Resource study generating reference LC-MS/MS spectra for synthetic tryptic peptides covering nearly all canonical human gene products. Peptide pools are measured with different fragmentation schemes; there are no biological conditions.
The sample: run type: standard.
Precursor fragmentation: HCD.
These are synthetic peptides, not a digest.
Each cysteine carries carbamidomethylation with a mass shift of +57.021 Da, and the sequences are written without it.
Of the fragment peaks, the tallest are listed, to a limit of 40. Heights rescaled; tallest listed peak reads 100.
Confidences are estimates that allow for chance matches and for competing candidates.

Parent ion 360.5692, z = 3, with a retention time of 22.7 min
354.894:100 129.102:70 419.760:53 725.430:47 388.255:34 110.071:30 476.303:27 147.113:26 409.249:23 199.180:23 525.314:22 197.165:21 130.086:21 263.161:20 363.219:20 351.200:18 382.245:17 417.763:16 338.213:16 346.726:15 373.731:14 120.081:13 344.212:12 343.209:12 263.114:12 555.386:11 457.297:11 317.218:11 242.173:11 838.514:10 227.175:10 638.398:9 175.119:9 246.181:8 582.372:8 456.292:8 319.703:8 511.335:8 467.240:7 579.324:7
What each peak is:
y1 +K 147.11
y2 +V 246.18
y3 +A 317.22
y4 +A 388.26
y5 +H 525.31
y5 2+ 263.16
y6 +L 638.40
y6 2+ 319.70
y7 +S 725.43
y7 2+ 363.22
y8 +L 838.51
y8 2+ 419.76
y9 2+ +I 476.30
b5 555.39
b6 2+ +H 346.73
b7 2+ +A 382.25
b8 2+ +A 417.76
y1-H2O 129.10
y1-NH3 130.09
b6-NH3 2+ 338.21
b7-NH3 2+ 373.73
b8-NH3 2+ 409.25
prec-NH3 3+ 354.89
int(IL-CO) 199.18
int(IL) 227.18
immonium H 110.07
First choice: KILSLHAAVK
Estimated probability: 0.99
Formula: C50H90N14O12
Error: -0.5 ppm
Measured neutral mass: 1078.686 Da
Residues whose order the peaks leave open: none